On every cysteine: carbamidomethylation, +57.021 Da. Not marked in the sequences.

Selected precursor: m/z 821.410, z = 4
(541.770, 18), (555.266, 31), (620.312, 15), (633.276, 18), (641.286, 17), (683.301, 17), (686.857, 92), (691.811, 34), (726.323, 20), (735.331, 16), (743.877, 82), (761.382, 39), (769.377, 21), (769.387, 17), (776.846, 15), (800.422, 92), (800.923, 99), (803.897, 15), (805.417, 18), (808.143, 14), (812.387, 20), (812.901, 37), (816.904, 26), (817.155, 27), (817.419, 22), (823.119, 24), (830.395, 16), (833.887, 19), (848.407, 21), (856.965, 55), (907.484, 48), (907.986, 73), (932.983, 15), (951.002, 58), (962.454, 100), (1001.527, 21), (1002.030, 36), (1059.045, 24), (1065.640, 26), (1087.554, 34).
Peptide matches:
  KIAEGDFSNFGDTTTLLNPEVVEEIMKER | strong
Modified residues: none
Formula: C143H228N36O50S
Calculated monoisotopic mass: 3281.6126 Da
Backbone bonds with an ion: 8 of 28
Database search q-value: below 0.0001
Neutral mass: 3281.611 Da
Peaks accounted for: 555.266 = b10²⁺, 641.286 = b12²⁺, 683.301 = b13-NH3²⁺, 691.811 = b13²⁺, 761.382 = b7, 805.417 = y6, 816.904 = precursor-H2O⁴⁺, 817.155 = precursor-NH3⁴⁺, 830.395 = b8-H2O, 848.407 = b8, 951.002 = y16²⁺, 962.454 = b9, 1001.527 = y17²⁺, 1002.030 = y17²⁺+i, 1059.045 = y18²⁺, 1087.554 = y19²⁺

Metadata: Source organism: Flavobacterium sp. F52. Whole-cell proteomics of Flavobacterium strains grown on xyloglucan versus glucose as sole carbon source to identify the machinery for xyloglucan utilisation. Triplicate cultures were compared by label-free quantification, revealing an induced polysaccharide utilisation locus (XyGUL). Sample conditions: material: whole cells; medium: minimal A medium with glucose. Proteins were digested with trypsin. Instrument = Orbitrap Fusion.